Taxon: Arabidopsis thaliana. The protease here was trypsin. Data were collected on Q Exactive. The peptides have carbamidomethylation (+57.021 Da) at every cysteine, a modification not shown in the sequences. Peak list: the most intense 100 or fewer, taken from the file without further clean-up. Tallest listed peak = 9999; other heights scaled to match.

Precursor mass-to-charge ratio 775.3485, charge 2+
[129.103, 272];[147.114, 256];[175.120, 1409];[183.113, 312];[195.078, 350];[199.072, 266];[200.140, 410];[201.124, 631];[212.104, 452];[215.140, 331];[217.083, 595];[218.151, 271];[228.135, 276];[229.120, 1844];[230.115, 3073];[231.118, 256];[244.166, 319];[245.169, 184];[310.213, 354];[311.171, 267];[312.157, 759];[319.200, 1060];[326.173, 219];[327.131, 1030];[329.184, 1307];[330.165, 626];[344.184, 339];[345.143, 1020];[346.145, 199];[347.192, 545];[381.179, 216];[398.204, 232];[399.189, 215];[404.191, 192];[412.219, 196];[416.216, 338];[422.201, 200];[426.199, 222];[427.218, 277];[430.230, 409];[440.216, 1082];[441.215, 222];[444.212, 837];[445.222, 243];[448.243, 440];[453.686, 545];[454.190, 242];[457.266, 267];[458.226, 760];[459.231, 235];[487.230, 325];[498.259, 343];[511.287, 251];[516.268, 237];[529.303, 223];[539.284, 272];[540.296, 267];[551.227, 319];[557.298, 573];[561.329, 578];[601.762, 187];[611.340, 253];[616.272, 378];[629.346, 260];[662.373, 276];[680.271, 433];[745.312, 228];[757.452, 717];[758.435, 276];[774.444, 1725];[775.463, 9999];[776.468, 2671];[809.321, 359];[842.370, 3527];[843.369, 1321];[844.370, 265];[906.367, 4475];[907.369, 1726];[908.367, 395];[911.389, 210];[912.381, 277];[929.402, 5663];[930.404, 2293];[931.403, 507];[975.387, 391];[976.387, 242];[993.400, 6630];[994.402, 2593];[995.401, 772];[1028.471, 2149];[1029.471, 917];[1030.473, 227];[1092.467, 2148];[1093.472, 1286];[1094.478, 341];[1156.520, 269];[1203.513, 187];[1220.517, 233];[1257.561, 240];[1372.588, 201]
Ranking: {"IDTQVSPEEM[+15.9949]NDR": "99%"}
Precursor error: +6.3 ppm | Backbone bonds with an ion: 10 of 12 | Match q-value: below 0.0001 | Measured neutral mass: 1548.682 Da | Stretches of unproven order: I1-D2, N11-D12
What each peak is: 175.120: y1; 404.191: y3; 551.227: y4; 680.271: y5; 809.321: y6; 906.367: y7; 453.686: y7 2+; 993.400: y8; 1092.467: y9; 1220.517: y10; 229.120: b2; 330.165: b3; 458.226: b4; 557.298: b5; 487.230: y4-CH4SO; 616.272: y5-CH4SO; 745.312: y6-CH4SO; 842.370: y7-CH4SO; 929.402: y8-CH4SO; 975.387: y8-H2O; 1028.471: y9-CH4SO; 1203.513: y10-NH3; 601.762: y10-H2O 2+; 312.157: b3-H2O; 440.216: b4-H2O; 539.284: b5-H2O; 201.124: a2; 430.230: a4; 529.303: a5; 199.072: int. DT-H2O; 200.140: int. QV-CO; 212.104: int. TQ-H2O; 217.083: int. DT; 228.135: int. QV; 230.115: int. TQ; 311.171: int. TQV-H2O; 327.131: int. DTQ-H2O; 329.184: int. TQV; 345.143: int. DTQ; 412.219: int. QVSP; 416.216: int. TQVS; 444.212: int. DTQV; 231.118: int. TQ iso1; 346.145: int. DTQ iso1; 441.215: b4-H2O iso1; 454.190: y7 2+ iso1; 459.231: b4 iso1; 843.369: y7-CH4SO iso1; 844.370: y7-CH4SO iso2; 907.369: y7 iso1; 908.367: y7 iso2; 930.404: y8-CH4SO iso1; 931.403: y8-CH4SO iso2; 976.387: y8-H2O iso1; 994.402: y8 iso1; 995.401: y8 iso2; 1029.471: y9-CH4SO iso1; 1030.473: y9-CH4SO iso2; 1093.472: y9 iso1; 1094.478: y9 iso2